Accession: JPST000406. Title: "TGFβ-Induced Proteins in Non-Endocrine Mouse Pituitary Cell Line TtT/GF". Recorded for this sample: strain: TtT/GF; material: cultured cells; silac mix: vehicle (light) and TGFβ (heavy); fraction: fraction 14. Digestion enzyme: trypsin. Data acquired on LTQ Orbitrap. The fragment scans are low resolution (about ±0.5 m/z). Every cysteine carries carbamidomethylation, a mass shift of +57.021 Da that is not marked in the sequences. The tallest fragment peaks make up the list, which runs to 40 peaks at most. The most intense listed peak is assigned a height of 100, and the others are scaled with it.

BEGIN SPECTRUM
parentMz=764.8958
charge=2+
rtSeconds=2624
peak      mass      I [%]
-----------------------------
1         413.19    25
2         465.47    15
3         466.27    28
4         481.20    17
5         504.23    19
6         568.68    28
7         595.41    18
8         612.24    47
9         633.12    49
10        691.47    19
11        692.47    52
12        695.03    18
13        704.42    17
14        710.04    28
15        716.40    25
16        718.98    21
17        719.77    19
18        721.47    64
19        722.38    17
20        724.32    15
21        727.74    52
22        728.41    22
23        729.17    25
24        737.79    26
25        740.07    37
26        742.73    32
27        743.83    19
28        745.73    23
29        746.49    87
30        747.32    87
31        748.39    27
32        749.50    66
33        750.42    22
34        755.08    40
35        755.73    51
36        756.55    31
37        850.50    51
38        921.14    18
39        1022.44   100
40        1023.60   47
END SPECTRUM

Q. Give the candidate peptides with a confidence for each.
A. YTEITATHFQGVR[Label:13C(6)] (confident, 99%)

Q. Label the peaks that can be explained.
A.
mz,ion
465.47,y4
612.24,y5
633.12,y11^2
749.50,y6
750.42,y6 iso1
755.73,prec-H2O^2
850.50,y7
1022.44,y9
1023.60,y9 iso1

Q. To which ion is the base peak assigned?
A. The signal at m/z 1022.44 is annotated y9: the last 9 residues (TATHFQGVR), charge 1+.